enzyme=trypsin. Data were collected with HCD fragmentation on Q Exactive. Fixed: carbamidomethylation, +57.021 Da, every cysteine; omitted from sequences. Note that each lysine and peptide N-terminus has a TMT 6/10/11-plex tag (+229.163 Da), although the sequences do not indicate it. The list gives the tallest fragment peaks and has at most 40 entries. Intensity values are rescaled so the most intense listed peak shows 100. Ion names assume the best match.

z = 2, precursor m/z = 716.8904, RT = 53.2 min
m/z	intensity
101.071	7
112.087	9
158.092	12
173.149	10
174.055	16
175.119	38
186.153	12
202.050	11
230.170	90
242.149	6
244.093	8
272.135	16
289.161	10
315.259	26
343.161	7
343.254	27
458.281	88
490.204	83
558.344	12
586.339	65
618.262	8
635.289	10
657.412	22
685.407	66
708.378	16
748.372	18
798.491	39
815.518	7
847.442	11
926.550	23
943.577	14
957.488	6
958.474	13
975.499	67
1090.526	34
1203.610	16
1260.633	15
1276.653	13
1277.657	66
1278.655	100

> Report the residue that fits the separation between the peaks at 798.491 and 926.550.
A gap of 128.059 fits glutamine (Q), residue mass 128.059.

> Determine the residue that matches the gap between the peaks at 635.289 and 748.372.
The observed gap, 113.083, agrees with the residue mass of leucine or isoleucine (L/I), 113.084.

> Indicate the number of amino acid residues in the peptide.
A total of 9 residues.

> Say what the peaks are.
175.12 [y1], 289.16 [y2], 635.29 [y4], 748.37 [y5], 847.44 [y6], 975.50 [y7], 1090.53 [y8], 343.25 [b1], 458.28 [b2], 586.34 [b3], 685.41 [b4], 798.49 [b5], 926.55 [b6], 158.09 [y1-NH3], 272.14 [y2-NH3], 490.20 [y3-NH3], 618.26 [y4-NH3], 958.47 [y7-NH3], 315.26 [a1], 558.34 [a3], 657.41 [a4], 708.38 [prec-NH3++], 242.15 [LQ internal], 244.09 [DQ internal], 343.16 [DQV internal], 101.07 [immonium Q], 112.09 [immonium R-NH3], 230.17 [tag ion]

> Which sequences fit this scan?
{"LDQVLQW[Dioxidation]NR": "very likely, 90%"}

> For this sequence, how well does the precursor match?
That is an error of -0.7 ppm, since the calculated m/z is 716.8909.

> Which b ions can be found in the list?
b1, b2, b3, b4, b5 and b6.